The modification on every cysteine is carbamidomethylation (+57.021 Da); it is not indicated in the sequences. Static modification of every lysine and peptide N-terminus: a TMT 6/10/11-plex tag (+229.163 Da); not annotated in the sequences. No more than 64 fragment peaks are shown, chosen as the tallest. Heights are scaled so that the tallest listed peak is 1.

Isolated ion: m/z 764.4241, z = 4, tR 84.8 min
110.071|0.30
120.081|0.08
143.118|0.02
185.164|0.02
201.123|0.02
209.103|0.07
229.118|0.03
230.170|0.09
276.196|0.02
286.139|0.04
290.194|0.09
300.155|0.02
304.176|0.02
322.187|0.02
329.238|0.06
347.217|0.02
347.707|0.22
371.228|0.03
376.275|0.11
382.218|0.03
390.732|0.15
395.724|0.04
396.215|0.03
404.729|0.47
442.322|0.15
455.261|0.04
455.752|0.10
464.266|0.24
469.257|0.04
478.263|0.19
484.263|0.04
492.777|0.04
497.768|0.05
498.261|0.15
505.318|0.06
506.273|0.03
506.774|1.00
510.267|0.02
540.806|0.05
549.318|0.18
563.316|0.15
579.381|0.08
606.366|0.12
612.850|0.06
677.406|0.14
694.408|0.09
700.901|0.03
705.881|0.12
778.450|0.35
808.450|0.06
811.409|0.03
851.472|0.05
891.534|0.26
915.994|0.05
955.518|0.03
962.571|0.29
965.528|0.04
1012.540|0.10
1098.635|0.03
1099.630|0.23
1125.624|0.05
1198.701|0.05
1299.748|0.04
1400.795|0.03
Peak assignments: 506.774 [b7^2], 404.729 [b5^2], 778.450 [y5], 110.071 [Imm-H], 962.571 [y7], 891.534 [y6], 1099.630 [y8], 347.707 [b4^2], 478.263 [b6^2], 563.316 [b8^2], 442.322 [b2], 498.261 [b7-NH3^2], 677.406 [y4], 606.366 [y3], 705.881 [b11^2], 376.275 [y1], 1012.540 [b7], 230.170 [tag ion], 290.194 [b3^2], 694.408 [b4], 120.081 [Imm-F], 579.381 [b3], 209.103 [int. HA], 505.318 [y2], 808.450 [b5], 612.850 [b9^2], 329.238 [b1], 497.768 [b7-H2O^2], 915.994 [y15^2], 1125.624 [b8], 1198.701 [y9], 851.472 [y14^2], 965.528 [y16^2], 469.257 [b6-H2O^2], 286.139 [int. VEG], 1299.748 [y10], 395.724 [b5-H2O^2], 1400.795 [y11], 229.118 [int. VE], 955.518 [b6], 396.215 [b5-NH3^2], 700.901 [y11^2], 201.123 [int. TV], 322.187 [int. HAI], 300.155 [int. EGL]
Putative IDs:
1. VIHDNFGIVEGLMTTVHAITATQ[+0.9840]K - 0.99
Chemical formula: C131[13C]8H226N32[15N]2O40S
Precursor mass error: +1.6 ppm
Bonds covered: 22 of 23
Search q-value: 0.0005
Observed mass: 3053.667 Da
Order taken from the database: L12-M13

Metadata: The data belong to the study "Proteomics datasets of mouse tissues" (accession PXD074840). The biological material was derived from Mus musculus. Experimental condition: strain: C57BL/6N; sex: male and female mixed in TMT set. The proteins underwent trypsin digestion. Peptides were fragmented with HCD and the spectra were recorded on Orbitrap Exploris 240.